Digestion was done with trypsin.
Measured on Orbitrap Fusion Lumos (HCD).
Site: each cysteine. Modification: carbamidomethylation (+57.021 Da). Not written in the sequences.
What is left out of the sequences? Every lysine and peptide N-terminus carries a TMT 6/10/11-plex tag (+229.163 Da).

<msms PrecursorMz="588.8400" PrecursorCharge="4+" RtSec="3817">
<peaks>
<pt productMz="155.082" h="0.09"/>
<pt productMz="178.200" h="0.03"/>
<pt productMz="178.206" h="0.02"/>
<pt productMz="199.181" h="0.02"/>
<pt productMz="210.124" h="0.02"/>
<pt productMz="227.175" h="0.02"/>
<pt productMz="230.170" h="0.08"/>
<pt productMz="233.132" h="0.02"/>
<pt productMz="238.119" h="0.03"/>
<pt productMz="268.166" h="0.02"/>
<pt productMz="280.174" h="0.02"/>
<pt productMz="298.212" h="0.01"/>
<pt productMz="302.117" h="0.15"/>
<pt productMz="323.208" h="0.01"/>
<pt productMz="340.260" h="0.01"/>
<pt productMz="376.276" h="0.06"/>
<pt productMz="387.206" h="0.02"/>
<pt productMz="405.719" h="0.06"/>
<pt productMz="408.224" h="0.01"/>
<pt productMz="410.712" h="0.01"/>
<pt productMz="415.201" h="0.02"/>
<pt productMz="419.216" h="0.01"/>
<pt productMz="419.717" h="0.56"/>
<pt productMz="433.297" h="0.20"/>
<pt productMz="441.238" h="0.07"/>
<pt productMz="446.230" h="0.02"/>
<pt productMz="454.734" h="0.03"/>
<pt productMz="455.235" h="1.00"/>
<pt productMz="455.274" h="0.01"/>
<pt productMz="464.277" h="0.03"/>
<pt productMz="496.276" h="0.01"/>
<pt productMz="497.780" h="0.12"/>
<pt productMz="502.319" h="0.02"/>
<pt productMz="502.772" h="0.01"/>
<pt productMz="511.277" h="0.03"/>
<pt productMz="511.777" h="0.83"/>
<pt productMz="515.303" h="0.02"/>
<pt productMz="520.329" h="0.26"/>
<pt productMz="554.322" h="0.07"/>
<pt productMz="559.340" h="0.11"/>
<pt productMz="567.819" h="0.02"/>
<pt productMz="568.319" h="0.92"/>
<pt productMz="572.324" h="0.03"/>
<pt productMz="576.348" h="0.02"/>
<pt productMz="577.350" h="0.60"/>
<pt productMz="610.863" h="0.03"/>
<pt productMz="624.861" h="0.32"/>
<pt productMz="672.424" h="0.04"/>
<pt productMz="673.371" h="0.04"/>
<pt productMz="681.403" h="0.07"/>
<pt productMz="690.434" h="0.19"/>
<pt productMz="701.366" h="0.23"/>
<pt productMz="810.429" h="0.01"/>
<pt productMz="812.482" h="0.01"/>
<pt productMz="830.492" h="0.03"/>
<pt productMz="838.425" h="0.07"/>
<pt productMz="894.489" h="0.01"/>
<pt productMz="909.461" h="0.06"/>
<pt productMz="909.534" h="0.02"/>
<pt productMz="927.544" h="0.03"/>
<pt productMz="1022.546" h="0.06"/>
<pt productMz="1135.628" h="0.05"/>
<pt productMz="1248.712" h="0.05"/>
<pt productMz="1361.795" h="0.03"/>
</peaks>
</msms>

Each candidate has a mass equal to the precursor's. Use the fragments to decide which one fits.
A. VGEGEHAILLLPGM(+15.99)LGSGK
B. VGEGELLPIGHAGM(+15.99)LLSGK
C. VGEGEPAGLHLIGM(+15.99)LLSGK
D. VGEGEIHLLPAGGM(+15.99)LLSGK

VGEGEHAILLLPGM(+15.99)LGSGK, option A.

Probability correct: 99%
Explained peaks: 155.082 internal-PG, 199.181 internal-IL-CO, 227.175 internal-IL, 230.170 cleaved tag, 268.166 internal-LPG, 280.174 y4-H2O^2+, 298.212 internal-AIL, 302.117 internal-PGM(+15.99), 340.260 internal-ILL, 376.276 y1, 410.712 b6-H2O^2+, 415.201 internal-LPGM(+15.99), 419.717 b6^2+, 433.297 y2, 446.230 b7-H2O^2+, 455.235 b7^2+, 464.277 y8-CH4SO^2+, 496.276 y8^2+, 502.319 y3-H2O, 502.772 b8-H2O^2+, 511.777 b8^2+, 515.303 b3, 520.329 y3, 559.340 y4-H2O, 568.319 b9^2+, 572.324 b4, 577.350 y4, 624.861 b10^2+, 672.424 y5-H2O, 673.371 a5, 681.403 b11^2+, 690.434 y5, 701.366 b5, 810.429 a6, 830.492 y7-CH4SO, 838.425 b6, 894.489 y7, 909.461 b7, 927.544 y8-CH4SO, 1022.546 b8, 1135.628 b9, 1248.712 b10, 1361.795 b11